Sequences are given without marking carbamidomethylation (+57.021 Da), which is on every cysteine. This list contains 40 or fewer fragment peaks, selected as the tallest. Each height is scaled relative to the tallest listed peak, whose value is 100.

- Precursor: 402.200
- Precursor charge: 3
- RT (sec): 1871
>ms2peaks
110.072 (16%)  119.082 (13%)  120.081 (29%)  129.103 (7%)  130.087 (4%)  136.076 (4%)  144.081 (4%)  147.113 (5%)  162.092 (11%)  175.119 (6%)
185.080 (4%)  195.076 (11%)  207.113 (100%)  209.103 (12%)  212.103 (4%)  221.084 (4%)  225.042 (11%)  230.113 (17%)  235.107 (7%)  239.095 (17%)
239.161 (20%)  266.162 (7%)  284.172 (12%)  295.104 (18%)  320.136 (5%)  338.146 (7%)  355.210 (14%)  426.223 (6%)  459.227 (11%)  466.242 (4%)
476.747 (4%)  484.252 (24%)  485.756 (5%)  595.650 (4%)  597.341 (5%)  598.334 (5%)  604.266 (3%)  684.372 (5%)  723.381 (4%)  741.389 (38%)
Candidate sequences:
- SFTQGSIEAHK: 90%
Modifications: none
Chemical formula: C52H81N15O18
Cleavages seen: 8 of 10
Protein match: Dipeptidyl peptidase 3 (DPP3, Q9NY33)
Protein positions: 284-294
Order not fixed by the main ion series: S1-F2, T3-Q4
Annotation: 110.072: H immonium; 120.081: F immonium; 129.103: y1-H2O; 130.087: y1-NH3; 147.113: y1; 207.113: a2; 209.103: AH internal; 212.103: TQ-H2O internal; 230.113: TQ internal; 235.107: b2; 266.162: y2-H2O; 284.172: y2; 320.136: EAH-H2O internal; 338.146: EAH internal; 355.210: y3; 426.223: y8-H2O++; 466.242: y4-H2O; 476.747: y9-H2O++; 484.252: y4; 485.756: y9++; 597.341: y5; 684.372: y6; 723.381: y7-H2O; 741.389: y7

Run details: Derived from Homo sapiens. Note that fragmentation was by HCD.